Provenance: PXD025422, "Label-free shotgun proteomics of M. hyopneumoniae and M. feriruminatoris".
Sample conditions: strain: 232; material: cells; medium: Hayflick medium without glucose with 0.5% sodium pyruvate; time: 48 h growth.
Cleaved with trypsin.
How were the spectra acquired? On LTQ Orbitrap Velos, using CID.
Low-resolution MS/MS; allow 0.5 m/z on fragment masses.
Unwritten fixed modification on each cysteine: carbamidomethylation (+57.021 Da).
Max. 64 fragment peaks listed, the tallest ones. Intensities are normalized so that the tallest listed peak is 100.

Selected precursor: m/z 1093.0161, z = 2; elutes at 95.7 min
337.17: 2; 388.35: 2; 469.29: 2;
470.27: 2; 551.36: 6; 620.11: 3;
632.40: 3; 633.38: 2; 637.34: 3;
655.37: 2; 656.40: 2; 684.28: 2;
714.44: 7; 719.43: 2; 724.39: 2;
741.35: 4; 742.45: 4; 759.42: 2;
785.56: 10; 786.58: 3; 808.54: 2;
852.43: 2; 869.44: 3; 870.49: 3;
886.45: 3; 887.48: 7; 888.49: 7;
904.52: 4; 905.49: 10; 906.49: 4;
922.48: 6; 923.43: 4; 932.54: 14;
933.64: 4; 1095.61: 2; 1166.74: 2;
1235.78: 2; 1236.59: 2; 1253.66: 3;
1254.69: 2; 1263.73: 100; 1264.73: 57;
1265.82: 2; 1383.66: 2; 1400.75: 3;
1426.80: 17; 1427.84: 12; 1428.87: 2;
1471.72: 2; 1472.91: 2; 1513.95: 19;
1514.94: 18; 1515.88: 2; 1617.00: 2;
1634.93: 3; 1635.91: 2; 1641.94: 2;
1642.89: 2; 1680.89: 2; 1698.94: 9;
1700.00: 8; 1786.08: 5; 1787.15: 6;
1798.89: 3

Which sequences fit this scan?
* DGNLSGQSYPAYFAYYLQK, probability 99%

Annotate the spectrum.
388.35 y3; 551.36 y4; 714.44 y5; 785.56 y6; 932.54 y7; 1095.61 y8; 1166.74 y9; 1263.73 y10; 632.40 y10++; 1426.80 y11; 1513.95 y12; 1641.94 y13; 1698.94 y14; 1786.08 y15; 759.42 b8; 922.48 b9; 1253.66 b12; 1400.75 b13; 1471.72 b14; 1634.93 b15; 1680.89 y14-H2O; 469.29 b5-H2O; 470.27 b5-NH3; 655.37 b7-NH3; 741.35 b8-H2O; 904.52 b9-H2O; 905.49 b9-NH3; 1236.59 b12-NH3; 1383.66 b13-NH3; 786.58 y6 isotope; 906.49 b9-NH3 isotope; 923.43 b9 isotope; 933.64 y7 isotope; 1254.69 b12 isotope; 1264.73 y10 isotope; 1427.84 y11 isotope; 1472.91 b14 isotope; 1514.94 y12 isotope; 1635.91 b15 isotope; 1642.89 y13 isotope; 1700.00 y14 isotope; 1787.15 y15 isotope

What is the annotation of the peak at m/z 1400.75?
Peak m/z 1400.75 -> b13: the first 13 residues (DGNLSGQSYPAYF), charge 1+.

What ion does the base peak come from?
The peak at m/z 1263.73 is assigned to y10, which represents the last 10 residues (PAYFAYYLQK), charge 1+.

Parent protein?
Surface lipoprotein (p65, Q5ZZN0, Mesomycoplasma hyopneumoniae), residues 68 to 86.

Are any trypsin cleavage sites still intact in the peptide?
No missed cleavages.